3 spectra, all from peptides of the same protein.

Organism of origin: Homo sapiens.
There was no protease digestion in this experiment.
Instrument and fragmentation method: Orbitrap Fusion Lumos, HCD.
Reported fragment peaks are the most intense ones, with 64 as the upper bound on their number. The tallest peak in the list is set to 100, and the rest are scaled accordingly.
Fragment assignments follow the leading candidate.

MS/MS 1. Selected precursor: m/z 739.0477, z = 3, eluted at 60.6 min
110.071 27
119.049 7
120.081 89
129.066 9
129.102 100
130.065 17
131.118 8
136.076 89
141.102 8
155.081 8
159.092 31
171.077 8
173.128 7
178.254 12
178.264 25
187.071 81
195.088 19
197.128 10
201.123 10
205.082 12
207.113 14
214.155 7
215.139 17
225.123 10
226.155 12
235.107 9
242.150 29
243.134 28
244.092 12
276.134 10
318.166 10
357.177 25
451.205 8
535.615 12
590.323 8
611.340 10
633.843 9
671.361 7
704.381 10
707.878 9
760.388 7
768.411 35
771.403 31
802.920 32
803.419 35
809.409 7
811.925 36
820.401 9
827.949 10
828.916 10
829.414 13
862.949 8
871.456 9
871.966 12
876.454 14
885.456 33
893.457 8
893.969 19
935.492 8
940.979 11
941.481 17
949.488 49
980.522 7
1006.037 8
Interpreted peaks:
205.082	y2 +EG
318.166	y3 +L
242.150	b2 +IQ
357.177	b3 +D
611.340	b11++
704.381	b12++ +W
768.411	b13++ +Q
811.925	b14++ +S
885.456	b15++ +F
949.488	b16++ +Q
1006.037	b17++ +L
187.071	y2-H2O
225.123	b2-NH3
802.920	b14-H2O++
803.419	b14-NH3++
876.454	b15-H2O++
940.979	b16-NH3++
214.155	a2
207.113	int(SF-CO)
215.139	int(LE-CO)
226.155	int(PK)
235.107	int(SF)
243.134	int(LE)
244.092	int(QD)
276.134	int(FQ)
120.081	imm. F
159.092	imm. W
941.481	b16-NH3++ M+1
Call: IQDPKGNRIAQWQSFQLEG (confidence 99%)

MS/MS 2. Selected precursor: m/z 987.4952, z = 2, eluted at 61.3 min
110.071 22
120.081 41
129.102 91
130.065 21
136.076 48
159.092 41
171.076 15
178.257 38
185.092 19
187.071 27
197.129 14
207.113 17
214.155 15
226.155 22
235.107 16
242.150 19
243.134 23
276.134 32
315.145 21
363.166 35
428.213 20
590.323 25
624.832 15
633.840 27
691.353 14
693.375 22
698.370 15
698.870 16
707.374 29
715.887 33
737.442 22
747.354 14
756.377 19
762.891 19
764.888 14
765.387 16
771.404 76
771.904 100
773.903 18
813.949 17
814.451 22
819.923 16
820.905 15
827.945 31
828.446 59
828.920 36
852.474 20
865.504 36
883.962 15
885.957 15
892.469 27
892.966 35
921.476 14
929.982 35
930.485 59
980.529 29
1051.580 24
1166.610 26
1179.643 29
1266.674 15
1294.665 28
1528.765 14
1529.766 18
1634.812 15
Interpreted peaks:
929.982	y16++
852.474	b8
980.529	b9 +Q
1166.610	b10 +W
1294.665	b11 +Q
691.353	b12++ +S
1528.765	b13 +F
764.888	b13++
828.920	b14++ +Q
187.071	y2-H2O
428.213	y4-H2O
921.476	y16-NH3++
756.377	b13-NH3++
819.923	b14-H2O++
185.092	a2
1266.674	a11
363.166	int(QSF)
120.081	imm. F
159.092	imm. W
765.387	b13++ M+1
930.485	y16++ M+1
1529.766	b13 M+1
Call: DPKGNRIAQWQSFQLEG (confidence 99%)

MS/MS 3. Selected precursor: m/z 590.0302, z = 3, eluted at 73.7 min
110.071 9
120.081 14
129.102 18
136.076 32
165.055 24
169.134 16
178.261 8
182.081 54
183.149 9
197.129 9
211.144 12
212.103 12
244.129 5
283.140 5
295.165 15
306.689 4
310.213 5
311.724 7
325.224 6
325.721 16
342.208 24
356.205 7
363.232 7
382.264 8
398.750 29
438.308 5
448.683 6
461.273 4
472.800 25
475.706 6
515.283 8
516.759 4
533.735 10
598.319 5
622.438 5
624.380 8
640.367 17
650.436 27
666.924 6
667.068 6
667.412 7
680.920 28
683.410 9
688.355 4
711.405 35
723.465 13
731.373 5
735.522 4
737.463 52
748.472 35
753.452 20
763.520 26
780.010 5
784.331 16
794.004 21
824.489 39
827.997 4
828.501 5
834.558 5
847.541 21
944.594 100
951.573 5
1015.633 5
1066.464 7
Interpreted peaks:
182.081	y1 +Y
295.165	y2 +I
748.472	y6
847.541	y7 +V
944.594	y8 +P
472.800	y8++
1015.633	y9 +A
827.997	y15++
211.144	b2 +IP
310.213	b3 +V
438.308	b4 +K
640.367	b6 +SD
753.452	b7 +I
824.489	b8 +A
461.273	b9++ +P
624.380	b12++ +VAR
680.920	b13++ +L
737.463	b14++ +L
794.004	b15++ +I
183.149	a2
169.134	int(PV-CO)
197.129	int(PV)
325.224	int(PVK)
650.436	int(PVARLL)
136.076	imm. Y
828.501	y15++ M+1
Call: IPVKSDIAPVARLLIY (confidence 99%)

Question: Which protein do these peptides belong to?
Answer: Alpha-2-macroglobulin (A2M, P01023).

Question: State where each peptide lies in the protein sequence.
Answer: IQDPKGNRIAQWQSFQLEG (167-185), DPKGNRIAQWQSFQLEG (169-185), IPVKSDIAPVARLLIY (528-543).

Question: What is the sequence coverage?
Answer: Of the 1474 residues in the protein, the peptides cover 35, or 2%.